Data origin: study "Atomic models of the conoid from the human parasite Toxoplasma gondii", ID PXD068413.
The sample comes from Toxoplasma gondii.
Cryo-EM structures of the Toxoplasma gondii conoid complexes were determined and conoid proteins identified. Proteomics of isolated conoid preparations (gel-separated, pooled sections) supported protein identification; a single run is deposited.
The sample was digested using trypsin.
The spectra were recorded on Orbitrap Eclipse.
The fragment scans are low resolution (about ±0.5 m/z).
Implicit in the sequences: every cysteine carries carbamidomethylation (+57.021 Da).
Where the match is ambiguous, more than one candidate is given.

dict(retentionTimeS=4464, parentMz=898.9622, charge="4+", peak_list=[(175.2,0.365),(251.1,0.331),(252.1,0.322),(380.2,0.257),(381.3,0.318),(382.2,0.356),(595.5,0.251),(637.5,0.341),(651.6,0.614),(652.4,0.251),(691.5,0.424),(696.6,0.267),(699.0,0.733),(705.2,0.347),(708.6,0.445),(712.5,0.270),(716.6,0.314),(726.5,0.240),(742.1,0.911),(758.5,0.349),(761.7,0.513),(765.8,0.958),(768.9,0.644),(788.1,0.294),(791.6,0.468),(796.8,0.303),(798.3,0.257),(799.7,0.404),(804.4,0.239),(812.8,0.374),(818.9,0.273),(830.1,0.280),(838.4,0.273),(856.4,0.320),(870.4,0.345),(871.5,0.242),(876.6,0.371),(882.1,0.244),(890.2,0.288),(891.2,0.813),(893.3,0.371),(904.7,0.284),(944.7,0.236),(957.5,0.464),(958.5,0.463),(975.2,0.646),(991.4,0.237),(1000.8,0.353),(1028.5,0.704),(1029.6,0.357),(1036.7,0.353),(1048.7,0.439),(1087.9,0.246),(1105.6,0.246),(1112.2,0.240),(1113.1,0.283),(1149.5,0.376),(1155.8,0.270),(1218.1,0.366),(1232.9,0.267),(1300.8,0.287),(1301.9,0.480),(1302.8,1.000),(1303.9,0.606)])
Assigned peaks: {"175.2": "y1 +R", "595.5": "y5", "696.6": "y6 +T", "870.4": "y8 +SS", "957.5": "y9 +S", "1028.5": "y10 +A", "944.7": "y26^3", "1155.8": "y32^3", "893.3": "b16^2", "1112.2": "b19^2 +YM(ox)Q", "742.1": "b19^3", "871.5": "y8 13C", "1029.6": "y10 13C"}
ID: KPVVLQPPDVKPQQTEYM(ox)QAASLASSSTSVFSR (0.90)
Modifications: oxidation on M18
Chemical formula: C157H254N42O52S
Calculated mass: 3591.8243 Da
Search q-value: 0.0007
Organism: Toxoplasma gondii
Measured neutral mass: 3591.820 Da